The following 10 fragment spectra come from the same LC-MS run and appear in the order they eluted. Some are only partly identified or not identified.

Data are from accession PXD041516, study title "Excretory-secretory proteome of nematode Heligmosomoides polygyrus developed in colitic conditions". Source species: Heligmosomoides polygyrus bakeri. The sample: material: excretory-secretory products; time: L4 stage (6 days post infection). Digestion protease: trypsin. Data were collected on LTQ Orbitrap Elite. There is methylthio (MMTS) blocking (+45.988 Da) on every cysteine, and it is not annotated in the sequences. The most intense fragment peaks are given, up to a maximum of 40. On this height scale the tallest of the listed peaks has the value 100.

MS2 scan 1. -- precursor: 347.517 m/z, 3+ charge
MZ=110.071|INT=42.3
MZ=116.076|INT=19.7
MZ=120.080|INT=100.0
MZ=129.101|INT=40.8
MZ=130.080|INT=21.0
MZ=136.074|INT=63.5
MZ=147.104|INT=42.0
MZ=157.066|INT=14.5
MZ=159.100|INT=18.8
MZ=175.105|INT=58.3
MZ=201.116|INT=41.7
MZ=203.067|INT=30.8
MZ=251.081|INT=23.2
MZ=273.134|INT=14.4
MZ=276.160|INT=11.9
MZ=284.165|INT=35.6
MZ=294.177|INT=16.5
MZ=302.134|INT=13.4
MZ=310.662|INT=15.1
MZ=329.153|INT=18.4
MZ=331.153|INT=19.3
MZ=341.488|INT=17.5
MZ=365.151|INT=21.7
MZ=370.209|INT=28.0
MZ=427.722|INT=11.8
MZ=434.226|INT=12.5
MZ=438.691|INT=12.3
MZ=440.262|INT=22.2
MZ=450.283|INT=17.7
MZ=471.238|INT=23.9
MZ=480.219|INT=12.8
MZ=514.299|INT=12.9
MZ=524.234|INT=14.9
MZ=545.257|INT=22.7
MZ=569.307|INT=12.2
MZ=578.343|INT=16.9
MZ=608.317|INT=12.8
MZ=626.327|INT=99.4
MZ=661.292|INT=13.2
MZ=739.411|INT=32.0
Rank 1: VSDLGEGVHK (0.98)
Fragment ions: {"immonium H": 110.07, "y1-18": 129.10, "b3": 302.13, "y7^2": 370.21, "y8^2": 427.72, "y4": 440.26, "y9^2": 471.24, "y5": 569.31, "y6-18": 608.32, "y6": 626.33, "y7": 739.41}

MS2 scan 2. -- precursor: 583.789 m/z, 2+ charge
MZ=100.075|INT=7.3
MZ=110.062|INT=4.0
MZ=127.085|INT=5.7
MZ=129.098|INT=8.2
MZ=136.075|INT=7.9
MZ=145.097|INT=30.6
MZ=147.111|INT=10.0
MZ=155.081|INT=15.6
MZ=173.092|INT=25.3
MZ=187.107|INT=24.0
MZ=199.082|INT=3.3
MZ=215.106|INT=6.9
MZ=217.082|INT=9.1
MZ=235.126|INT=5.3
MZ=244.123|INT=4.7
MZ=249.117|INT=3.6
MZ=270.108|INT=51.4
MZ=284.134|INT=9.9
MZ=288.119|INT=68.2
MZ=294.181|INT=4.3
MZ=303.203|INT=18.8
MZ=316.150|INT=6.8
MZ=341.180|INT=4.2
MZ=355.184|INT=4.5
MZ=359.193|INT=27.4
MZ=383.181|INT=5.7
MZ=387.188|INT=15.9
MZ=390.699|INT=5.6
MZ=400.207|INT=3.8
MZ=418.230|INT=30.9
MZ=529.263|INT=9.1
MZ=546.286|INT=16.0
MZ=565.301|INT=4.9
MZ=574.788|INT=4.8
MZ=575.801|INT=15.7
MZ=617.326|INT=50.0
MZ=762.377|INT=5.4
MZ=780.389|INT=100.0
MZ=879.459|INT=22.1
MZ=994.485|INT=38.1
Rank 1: no reliable match

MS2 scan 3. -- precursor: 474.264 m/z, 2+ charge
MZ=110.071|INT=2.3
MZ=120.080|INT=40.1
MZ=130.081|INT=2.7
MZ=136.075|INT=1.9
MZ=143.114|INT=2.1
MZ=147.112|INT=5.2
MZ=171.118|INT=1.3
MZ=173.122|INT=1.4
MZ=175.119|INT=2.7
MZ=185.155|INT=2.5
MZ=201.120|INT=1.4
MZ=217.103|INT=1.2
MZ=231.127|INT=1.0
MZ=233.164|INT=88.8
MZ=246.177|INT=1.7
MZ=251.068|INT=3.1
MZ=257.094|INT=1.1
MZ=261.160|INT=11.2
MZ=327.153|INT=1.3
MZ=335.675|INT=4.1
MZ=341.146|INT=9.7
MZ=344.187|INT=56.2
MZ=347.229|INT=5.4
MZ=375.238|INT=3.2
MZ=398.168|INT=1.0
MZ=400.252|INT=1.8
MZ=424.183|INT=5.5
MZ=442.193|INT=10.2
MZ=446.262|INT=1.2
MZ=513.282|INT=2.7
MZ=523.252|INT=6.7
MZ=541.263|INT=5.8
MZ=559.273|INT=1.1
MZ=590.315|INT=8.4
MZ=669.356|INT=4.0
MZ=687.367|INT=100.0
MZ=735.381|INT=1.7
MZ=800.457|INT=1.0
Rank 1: FIPNETVK (0.95)
Fragment ions: {"immonium F": 120.08, "y1": 147.11, "a2": 233.16, "b2": 261.16, "y6-17^2": 335.68, "PNE internal": 341.15, "y6^2": 344.19, "y3": 347.23, "PNET internal": 442.19, "PNETV internal": 541.26, "y5": 590.32, "y6-18": 669.36, "y6": 687.37, "y7": 800.46}

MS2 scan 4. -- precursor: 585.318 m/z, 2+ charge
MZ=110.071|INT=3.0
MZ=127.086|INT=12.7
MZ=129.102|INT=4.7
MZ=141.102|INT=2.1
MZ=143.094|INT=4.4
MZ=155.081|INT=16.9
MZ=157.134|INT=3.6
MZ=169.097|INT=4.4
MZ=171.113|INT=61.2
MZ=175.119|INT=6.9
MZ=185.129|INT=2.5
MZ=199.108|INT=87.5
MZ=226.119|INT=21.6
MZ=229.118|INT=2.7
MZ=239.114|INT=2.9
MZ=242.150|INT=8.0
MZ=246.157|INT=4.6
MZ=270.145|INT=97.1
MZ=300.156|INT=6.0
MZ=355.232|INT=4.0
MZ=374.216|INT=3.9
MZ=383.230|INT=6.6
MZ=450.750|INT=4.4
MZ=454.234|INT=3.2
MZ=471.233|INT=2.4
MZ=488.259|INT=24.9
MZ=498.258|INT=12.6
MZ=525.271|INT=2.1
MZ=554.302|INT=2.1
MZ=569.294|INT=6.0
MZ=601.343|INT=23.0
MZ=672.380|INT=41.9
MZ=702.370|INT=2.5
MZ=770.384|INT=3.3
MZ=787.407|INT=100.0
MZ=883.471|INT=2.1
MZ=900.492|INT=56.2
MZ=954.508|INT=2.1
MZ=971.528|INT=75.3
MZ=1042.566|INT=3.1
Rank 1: TPALGGSGGPSLR (0.80)
Fragment ions: {"GP-28 internal": 127.09, "PA-28 internal": 141.10, "GP internal": 155.08, "AL-28 internal": 157.13, "PA internal": 169.10, "a2": 171.11, "y1": 175.12, "AL internal": 185.13, "b2": 199.11, "a3": 242.15, "b3": 270.15, "a4": 355.23, "b4": 383.23, "y10^2": 450.75, "y9-17": 770.38, "y9": 787.41, "y10-17": 883.47, "y10": 900.49, "y11-17": 954.51, "y11": 971.53}

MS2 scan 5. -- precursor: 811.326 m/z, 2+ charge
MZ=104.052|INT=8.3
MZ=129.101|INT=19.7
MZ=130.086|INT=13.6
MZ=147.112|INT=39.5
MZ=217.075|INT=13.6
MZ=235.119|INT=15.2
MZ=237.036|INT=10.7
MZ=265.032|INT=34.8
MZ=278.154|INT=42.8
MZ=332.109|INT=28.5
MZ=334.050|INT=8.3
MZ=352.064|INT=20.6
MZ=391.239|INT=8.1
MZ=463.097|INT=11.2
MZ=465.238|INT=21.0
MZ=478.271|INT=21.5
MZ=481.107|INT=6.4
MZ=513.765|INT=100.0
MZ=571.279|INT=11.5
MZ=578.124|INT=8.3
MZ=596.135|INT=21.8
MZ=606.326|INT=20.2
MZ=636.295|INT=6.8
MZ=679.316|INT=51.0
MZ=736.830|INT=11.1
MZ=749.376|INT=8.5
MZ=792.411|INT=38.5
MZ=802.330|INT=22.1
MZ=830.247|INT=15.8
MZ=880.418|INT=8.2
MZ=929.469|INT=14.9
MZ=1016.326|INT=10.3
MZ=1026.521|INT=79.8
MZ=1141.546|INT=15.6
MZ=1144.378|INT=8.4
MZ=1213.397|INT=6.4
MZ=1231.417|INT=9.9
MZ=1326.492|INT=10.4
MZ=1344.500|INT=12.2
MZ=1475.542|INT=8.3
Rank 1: unknown

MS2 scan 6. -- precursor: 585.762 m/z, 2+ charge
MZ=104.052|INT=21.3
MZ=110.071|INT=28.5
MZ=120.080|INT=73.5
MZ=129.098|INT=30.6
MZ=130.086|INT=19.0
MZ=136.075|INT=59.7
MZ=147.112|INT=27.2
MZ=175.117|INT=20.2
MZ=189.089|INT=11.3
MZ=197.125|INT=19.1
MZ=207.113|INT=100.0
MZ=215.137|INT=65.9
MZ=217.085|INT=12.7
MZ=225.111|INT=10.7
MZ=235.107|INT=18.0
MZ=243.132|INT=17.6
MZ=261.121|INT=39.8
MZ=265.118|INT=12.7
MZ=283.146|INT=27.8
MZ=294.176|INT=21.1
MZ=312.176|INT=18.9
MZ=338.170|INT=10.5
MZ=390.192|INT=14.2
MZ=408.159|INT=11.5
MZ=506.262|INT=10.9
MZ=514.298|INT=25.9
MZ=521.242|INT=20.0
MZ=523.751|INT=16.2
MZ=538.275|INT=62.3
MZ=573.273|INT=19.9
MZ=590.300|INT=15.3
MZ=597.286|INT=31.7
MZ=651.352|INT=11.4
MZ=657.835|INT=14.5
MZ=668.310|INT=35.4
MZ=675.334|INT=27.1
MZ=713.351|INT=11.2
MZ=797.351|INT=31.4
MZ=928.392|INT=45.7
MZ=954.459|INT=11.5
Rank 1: EIMEFMENK (0.90)
Fragment ions: {"immonium M": 104.05, "immonium F": 120.08, "y1-17": 130.09, "y1": 147.11, "a2": 215.14, "b2": 243.13, "y4^2": 261.12, "y3": 390.19, "MEF internal": 408.16, "y4": 521.24, "y5": 668.31, "y6": 797.35, "y7": 928.39}

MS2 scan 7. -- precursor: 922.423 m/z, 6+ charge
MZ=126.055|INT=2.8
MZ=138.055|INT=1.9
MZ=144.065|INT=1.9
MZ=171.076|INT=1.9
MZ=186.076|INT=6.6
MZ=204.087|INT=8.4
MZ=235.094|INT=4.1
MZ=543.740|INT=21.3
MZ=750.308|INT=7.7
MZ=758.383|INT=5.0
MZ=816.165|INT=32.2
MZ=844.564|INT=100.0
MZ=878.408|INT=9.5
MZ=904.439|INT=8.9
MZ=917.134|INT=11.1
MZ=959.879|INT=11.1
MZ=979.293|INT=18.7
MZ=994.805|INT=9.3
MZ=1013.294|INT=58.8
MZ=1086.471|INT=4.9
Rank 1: no confident match

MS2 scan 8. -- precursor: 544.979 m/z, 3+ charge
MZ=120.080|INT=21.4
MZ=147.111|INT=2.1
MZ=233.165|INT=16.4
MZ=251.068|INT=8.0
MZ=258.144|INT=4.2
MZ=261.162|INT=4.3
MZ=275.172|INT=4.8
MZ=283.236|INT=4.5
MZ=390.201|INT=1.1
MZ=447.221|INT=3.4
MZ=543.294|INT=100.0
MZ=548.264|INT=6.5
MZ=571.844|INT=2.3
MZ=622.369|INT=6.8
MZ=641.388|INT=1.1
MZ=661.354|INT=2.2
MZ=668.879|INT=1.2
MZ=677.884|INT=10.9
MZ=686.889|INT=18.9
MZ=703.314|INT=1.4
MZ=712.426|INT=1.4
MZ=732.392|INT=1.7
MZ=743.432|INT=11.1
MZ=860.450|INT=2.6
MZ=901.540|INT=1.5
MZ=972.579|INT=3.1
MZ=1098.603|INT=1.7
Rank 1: none found

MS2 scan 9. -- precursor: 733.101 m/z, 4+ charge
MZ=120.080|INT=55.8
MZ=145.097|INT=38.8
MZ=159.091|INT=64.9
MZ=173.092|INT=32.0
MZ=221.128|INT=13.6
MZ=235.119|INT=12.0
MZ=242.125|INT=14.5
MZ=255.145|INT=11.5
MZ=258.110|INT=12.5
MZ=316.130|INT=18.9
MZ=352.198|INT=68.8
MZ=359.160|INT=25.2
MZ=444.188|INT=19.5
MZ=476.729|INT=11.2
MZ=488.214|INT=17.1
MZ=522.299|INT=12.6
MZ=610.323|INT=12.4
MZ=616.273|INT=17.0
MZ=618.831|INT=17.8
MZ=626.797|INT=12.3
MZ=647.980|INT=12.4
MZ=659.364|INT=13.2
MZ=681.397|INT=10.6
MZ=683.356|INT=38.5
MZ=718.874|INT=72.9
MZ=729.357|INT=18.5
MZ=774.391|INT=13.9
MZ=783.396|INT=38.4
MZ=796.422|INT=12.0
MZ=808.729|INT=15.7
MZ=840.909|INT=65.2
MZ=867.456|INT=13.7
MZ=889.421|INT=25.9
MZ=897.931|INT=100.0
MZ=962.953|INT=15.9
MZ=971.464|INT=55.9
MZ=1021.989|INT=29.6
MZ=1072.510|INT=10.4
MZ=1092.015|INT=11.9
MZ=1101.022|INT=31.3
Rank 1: no reliable match

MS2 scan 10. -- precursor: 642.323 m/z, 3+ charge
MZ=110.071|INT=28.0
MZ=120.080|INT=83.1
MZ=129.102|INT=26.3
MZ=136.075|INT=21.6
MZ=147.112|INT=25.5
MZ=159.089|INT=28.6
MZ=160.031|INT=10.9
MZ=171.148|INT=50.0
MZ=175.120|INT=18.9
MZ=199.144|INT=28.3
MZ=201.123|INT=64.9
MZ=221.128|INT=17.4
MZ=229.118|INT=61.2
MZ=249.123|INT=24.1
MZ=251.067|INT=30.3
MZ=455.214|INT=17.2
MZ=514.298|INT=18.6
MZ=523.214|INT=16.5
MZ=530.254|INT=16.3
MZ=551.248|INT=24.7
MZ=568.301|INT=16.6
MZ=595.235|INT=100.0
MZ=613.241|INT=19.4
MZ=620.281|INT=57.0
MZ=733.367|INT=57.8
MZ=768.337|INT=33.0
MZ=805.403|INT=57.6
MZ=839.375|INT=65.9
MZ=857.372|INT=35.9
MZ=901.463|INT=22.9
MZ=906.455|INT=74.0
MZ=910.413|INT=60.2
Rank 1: unassigned